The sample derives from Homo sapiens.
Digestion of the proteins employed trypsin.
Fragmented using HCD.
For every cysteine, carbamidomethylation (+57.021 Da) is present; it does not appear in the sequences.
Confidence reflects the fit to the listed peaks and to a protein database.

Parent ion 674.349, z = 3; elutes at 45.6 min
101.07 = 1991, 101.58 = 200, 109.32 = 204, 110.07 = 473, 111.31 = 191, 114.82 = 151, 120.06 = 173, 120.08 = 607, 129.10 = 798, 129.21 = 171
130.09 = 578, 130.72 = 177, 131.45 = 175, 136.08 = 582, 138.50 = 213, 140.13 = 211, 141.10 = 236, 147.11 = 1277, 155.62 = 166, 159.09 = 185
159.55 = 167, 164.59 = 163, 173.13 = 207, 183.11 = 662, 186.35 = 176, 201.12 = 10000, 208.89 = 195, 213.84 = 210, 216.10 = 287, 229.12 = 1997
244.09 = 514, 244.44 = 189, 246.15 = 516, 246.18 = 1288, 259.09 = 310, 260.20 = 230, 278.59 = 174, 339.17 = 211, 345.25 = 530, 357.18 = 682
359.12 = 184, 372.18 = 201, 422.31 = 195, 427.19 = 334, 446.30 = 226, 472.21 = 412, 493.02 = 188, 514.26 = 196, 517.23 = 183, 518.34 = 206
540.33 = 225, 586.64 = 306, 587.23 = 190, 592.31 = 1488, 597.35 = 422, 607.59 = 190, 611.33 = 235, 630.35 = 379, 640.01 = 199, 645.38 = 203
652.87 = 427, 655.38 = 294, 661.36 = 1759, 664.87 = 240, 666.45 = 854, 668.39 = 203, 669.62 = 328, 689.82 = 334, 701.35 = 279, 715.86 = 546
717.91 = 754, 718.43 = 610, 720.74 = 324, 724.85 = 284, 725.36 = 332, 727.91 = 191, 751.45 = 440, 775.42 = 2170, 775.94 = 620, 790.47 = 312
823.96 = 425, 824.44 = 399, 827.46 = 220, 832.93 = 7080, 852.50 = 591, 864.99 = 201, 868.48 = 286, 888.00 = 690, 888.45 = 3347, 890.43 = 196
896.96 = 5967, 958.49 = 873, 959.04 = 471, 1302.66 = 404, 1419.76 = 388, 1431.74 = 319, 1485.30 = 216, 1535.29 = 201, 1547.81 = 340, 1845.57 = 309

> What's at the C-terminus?
It is lysine (K).

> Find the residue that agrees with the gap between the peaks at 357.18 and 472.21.
Peak-to-peak difference 115.03; matches aspartate (D), residue mass 115.03.

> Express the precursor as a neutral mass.
2020.025 Da, found by subtracting 1.00728 from the m/z and multiplying the difference by 3.

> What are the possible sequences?
DLQDDIQNRATSFATVVK (prob. 99%)

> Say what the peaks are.
101.07 [imm Q], 120.08 [imm F], 129.10 [y1-H2O], 130.09 [y1-NH3], 147.11 [y1], 173.13 [y3(2+)], 201.12 [a2], 216.10 [int QD-CO], 229.12 [b2], 244.09 [int QD], 246.18 [y2], 339.17 [b3-H2O], 345.25 [y3], 357.18 [b3], 359.12 [int QDD], 446.30 [y4], 472.21 [b4], 587.23 [b5], 597.35 [y11(2+)], 661.36 [y12(2+)], 717.91 [y13(2+)], 775.42 [y14(2+)], 832.93 [y15(2+)], 852.50 [y8], 888.45 [y16-NH3(2+)], 896.96 [y16(2+)]

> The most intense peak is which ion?
The peak at m/z 201.12 is a2: the first 2 residues (DL), charge 1+, minus CO.

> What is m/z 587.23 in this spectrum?
m/z: 587.23 | Ion: b5 | Description: the first 5 residues (DLQDD), charge 1+